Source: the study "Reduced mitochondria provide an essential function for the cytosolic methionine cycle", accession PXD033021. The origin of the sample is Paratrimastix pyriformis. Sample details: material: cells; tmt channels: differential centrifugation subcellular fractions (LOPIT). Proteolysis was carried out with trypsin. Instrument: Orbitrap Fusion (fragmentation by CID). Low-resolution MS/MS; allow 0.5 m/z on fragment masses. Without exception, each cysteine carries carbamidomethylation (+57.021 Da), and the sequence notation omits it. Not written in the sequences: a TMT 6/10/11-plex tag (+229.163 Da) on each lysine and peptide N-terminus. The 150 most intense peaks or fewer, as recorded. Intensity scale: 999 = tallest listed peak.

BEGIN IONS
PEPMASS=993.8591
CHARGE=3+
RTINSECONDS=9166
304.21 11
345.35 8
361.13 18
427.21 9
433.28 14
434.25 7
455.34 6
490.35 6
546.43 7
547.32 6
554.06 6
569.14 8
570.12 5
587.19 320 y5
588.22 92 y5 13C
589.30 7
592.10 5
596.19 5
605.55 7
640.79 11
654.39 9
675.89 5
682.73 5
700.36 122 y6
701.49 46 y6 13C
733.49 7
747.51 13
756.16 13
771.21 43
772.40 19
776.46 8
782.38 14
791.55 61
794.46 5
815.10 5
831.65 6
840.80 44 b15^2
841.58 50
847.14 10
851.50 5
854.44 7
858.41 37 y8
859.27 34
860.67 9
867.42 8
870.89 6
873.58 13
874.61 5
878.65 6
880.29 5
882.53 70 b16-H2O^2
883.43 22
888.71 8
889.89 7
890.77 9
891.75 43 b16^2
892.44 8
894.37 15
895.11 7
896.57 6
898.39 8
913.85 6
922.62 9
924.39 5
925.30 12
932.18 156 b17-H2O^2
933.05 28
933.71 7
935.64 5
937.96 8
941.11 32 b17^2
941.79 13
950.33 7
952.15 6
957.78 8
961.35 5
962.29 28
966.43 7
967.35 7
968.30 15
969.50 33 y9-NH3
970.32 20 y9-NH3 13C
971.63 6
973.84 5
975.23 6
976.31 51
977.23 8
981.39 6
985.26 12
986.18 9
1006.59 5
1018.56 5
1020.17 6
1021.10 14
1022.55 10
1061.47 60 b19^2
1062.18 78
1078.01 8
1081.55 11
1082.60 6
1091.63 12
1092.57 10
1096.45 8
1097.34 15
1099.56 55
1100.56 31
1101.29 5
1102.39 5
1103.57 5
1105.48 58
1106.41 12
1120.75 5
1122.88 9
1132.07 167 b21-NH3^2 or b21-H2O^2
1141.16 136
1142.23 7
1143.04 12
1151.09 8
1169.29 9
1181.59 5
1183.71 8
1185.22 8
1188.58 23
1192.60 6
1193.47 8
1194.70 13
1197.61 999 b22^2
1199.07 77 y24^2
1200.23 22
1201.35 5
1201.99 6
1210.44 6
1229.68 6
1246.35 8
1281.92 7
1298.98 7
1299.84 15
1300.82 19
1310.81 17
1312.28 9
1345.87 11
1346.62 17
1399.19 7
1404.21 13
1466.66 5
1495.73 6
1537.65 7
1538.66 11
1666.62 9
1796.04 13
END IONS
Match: DTHAQALGSVATEAVTVLQSALPEADR (0.99)
Mods: only the fixed ones
Formula: C124[13C]4H212N35[15N]O45
Share of listed intensity explained: 57%
Backbone bonds with an ion: 7 of 26
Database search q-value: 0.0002
Species: Paratrimastix pyriformis
Measured neutral mass: 2978.555 Da